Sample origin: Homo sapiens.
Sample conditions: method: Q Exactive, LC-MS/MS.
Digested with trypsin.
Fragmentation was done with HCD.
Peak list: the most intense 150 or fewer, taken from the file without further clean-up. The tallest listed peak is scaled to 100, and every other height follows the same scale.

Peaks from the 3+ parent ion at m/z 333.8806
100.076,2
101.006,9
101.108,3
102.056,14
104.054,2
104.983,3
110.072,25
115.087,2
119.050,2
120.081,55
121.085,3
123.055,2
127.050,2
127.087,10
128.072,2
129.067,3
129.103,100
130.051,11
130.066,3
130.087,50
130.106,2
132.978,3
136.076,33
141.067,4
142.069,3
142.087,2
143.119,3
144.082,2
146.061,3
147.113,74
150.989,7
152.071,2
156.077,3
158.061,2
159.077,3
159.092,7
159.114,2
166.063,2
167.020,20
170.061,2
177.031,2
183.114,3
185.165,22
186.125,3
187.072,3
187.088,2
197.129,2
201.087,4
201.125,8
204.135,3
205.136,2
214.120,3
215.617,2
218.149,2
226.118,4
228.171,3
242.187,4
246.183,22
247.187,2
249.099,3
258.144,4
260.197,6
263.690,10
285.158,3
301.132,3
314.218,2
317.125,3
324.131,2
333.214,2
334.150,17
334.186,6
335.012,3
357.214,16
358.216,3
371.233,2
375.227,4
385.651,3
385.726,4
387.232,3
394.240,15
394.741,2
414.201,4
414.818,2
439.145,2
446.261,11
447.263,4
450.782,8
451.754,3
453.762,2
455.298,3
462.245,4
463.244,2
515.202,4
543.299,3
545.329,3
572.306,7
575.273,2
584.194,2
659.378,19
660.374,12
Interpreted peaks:
- 147.113: y1
- 246.183: y2
- 375.227: y3
- 446.261: y4
- 545.329: y5
- 659.378: y6
- 394.240: y7²⁺
- 450.782: y8²⁺
- 455.298: b4
- 129.103: y1-H2O
- 130.087: y1-NH3
- 228.171: y2-H2O
- 357.214: y3-H2O
- 385.726: y7-NH3²⁺
- 185.165: a2
- 285.158: internal-NVA
- 414.201: internal-NVAE
- 101.108: Imm-K
- 102.056: Imm-E
- 247.187: y2+i
- 358.216: y3-H2O+i
- 394.741: y7²⁺+i
- 447.263: y4+i
Top hit: VIKNVAEVK
Match probability: 0.99
Theoretical neutral mass: 998.6124 Da
Precursor error: +7.5 ppm
Share of listed intensity explained: 49%
Bond coverage: 8 of 8
From protein: Cytochrome P450 2E1 (CYP2E1, P05181)
Position in protein: 235-243
Taxon: Homo sapiens
Observed mass: 998.620 Da
Stretches of unproven order: none